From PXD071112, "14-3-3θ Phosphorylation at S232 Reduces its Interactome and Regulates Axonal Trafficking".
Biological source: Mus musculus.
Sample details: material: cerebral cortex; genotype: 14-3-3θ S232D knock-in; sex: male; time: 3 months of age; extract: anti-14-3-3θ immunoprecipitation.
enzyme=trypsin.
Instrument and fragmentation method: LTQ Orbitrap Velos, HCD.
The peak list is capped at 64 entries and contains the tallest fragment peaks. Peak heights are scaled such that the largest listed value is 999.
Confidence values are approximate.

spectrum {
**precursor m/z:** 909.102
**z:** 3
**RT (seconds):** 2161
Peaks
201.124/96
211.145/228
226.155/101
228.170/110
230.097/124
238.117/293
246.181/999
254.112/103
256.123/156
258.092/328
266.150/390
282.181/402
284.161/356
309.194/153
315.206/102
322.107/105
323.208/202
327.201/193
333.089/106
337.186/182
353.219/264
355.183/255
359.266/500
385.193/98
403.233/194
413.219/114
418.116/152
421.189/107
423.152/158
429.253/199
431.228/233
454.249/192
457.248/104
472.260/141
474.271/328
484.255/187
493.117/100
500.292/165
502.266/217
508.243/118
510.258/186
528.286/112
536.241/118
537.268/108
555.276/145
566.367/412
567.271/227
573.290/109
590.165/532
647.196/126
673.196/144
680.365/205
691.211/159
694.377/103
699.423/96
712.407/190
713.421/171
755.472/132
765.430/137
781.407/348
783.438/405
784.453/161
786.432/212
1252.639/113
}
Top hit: APSVFPLAPC[Carbamidomethyl]C[Carbamidomethyl]GDTPSSTVTLGC[Trioxidation]LVK 40% or something unlisted 60%
Observed mass: 2724.284 Da
Labelled peaks: [(228.170, "y2-H2O"), (238.117, "b3-H2O"), (246.181, "y2"), (266.150, "int PSV-H2O"), (282.181, "int PLA"), (284.161, "int PSV"), (322.107, "int LGC[Trioxidation]"), (333.089, "int C[Carbamidomethyl]GD"), (337.186, "b4-H2O"), (359.266, "y3"), (423.152, "int TLGC[Trioxidation]"), (431.228, "int PSVF"), (474.271, "a5"), (484.255, "b5-H2O"), (493.117, "int C[Carbamidomethyl]C[Carbamidomethyl]GD"), (502.266, "b5"), (510.258, "y4"), (567.271, "y5"), (573.290, "int PSSTVT"), (590.165, "int PC[Carbamidomethyl]C[Carbamidomethyl]GD"), (680.365, "y6"), (712.407, "b7"), (765.430, "b8-H2O"), (781.407, "y7"), (783.438, "b8"), (1252.639, "y12")]